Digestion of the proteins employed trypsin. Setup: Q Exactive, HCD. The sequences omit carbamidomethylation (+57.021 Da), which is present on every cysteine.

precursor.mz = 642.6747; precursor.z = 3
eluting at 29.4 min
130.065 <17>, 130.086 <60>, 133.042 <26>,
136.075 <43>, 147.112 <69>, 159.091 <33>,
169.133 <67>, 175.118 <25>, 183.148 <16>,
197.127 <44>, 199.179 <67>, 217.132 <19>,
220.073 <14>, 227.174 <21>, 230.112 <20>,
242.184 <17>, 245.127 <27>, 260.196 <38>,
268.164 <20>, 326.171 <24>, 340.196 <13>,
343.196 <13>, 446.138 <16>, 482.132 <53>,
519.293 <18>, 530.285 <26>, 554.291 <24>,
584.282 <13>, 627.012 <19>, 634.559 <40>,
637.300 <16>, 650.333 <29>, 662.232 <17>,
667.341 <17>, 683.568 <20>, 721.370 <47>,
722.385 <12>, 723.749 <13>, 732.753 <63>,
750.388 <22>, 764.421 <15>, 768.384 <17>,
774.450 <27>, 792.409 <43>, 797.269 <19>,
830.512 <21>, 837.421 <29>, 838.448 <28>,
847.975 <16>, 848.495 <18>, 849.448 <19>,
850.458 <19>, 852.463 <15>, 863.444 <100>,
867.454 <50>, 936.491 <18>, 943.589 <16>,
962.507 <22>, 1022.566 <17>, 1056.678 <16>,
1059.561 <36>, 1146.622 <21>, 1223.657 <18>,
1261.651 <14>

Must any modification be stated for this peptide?
Modifications to report: none.

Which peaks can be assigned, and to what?
863.44 → y8
147.11 → y1
130.09 → y1-NH3
867.45 → b7
721.37 → y6
792.41 → y7
136.08 → immonium Y
260.20 → y2
1059.56 → y10
650.33 → y5
530.29 → y10^2
133.04 → immonium C(cam)
962.51 → y9
268.16 → internal-PVA
850.46 → b7-H2O M+1
849.45 → b7-H2O
519.29 → y4
768.38 → b6
667.34 → b5
242.18 → b2

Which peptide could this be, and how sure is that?
1) LKYFDTVPVAAAMCVLK, probability 99%

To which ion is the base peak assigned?
Ion: y8. m/z: 863.444. Corresponds to the last 8 residues (AAAMCVLK), charge 1+.